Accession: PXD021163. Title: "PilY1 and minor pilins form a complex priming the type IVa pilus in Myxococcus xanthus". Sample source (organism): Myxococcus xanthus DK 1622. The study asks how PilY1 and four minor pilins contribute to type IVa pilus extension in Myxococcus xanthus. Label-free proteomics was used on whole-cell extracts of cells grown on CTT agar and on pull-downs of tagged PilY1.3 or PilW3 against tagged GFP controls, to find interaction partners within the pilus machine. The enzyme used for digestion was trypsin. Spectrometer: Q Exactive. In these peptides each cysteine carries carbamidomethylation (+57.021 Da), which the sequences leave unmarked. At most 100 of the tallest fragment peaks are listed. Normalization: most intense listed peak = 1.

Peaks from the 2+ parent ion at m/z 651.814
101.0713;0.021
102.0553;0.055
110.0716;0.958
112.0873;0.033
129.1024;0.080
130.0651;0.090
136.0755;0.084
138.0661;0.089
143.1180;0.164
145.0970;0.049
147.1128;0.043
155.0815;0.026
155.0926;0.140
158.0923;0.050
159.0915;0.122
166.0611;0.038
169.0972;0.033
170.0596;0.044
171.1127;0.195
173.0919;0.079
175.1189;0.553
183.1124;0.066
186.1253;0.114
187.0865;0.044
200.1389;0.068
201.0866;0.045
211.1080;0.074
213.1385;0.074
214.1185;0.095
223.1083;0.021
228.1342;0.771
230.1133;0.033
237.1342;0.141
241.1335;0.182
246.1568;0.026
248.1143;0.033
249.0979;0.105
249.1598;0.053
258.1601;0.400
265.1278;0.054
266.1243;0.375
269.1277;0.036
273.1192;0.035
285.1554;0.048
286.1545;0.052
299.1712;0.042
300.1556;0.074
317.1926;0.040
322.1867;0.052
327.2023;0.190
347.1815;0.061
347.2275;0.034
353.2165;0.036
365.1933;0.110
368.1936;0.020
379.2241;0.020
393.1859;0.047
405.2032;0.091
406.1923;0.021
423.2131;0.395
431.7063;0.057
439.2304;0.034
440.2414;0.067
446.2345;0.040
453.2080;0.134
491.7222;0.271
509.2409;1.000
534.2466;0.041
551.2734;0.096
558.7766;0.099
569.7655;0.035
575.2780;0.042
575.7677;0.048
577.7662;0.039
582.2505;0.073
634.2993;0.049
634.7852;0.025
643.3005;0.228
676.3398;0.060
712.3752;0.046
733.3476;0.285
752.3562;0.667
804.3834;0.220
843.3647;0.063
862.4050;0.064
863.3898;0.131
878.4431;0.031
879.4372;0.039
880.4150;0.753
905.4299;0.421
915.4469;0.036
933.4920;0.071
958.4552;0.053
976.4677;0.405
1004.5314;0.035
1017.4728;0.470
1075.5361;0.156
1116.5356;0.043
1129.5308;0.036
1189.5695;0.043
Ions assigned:
y1	175.12
y3	453.21
y4	582.25
y6	752.36
y7	880.42
y8	1017.47
y8^2+	509.24
y9	1116.54
y9^2+	558.78
b2	286.15
b3	423.21
b4	551.27
y1-17	158.09
y2-17	273.12
y7-18	862.41
y7-17	863.39
y7-18^2+	431.71
b3-18	405.20
b4-17	534.25
a2	258.16
prec-17^2+	643.30
internal-VA-28	143.12
internal-VA	171.11
internal-AE-28	173.09
internal-AE	201.09
internal-VH	237.13
internal-HQ	266.12
internal-QVA	299.17
internal-VAE	300.16
internal-VHQ	365.19
Imm-Q	101.07
Imm-E	102.06
Imm-H	110.07
Imm-R-17	112.09
Imm-Y	136.08
Imm-W	159.09
Shortlist:
* WVHQVAEYDR [99%]
Elemental formula: C59H83N17O17; Theoretical neutral mass: 1301.6153 Da; Cleavages seen: 7 of 9; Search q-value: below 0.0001; Source protein: L-lysine 2,3-aminomutase (MXAN_4699, Q1D3A8); Residues whose order the peaks leave open: V5-A6, Y8-D9
Likely co-fragmented peptide: INVATAGTEEAAR [z=2] - b2 228.13, y2 246.16, y3 317.19, b3 327.20, y4 446.23, y5 575.28, y7 733.35, y8 804.38, y9 905.43, y10 976.47, y11 1075.54